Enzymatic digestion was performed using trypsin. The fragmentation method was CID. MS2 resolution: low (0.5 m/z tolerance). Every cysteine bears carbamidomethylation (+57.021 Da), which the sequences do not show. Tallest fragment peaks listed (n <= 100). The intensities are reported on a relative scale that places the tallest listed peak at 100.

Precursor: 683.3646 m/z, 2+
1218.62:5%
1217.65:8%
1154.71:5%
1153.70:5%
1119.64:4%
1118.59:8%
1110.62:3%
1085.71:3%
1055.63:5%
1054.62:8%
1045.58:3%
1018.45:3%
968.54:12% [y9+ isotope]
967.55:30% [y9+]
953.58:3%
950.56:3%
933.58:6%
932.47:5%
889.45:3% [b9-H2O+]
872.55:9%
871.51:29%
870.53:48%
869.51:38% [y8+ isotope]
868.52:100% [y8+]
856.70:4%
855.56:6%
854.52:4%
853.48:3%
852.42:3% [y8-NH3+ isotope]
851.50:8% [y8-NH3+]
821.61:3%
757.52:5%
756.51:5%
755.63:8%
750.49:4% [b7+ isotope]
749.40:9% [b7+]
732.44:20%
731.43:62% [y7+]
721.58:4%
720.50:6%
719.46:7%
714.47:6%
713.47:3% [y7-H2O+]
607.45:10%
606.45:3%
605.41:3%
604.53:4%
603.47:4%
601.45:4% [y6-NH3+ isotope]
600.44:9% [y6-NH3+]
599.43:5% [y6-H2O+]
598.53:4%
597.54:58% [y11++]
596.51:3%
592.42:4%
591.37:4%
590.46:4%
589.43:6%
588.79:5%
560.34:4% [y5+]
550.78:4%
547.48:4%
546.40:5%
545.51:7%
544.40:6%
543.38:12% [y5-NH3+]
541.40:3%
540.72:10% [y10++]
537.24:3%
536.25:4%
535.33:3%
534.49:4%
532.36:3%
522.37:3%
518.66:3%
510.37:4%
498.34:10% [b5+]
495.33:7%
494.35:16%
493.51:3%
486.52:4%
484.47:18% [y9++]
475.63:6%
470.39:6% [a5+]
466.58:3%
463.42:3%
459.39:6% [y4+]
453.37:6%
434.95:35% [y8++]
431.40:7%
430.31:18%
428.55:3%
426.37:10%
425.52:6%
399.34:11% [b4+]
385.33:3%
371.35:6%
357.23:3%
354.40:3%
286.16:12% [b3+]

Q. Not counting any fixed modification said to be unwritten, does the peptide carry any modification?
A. None to report.

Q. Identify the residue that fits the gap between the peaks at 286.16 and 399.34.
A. The difference is 113.18, which corresponds to leucine or isoleucine (L/I), residue mass 113.08.

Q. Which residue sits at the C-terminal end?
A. The residue is arginine (R).

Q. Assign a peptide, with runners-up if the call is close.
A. GDLLVHNGTANVR
ID confidence: confident

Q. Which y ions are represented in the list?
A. y4, y5, y7, y8, y9, y10 and y11.

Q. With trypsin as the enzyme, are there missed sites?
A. There are none.

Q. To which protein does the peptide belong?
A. Cell wall surface anchor family protein (Bd3182, Q6MIH5, Bdellovibrio bacteriovorus), residues 462 to 474.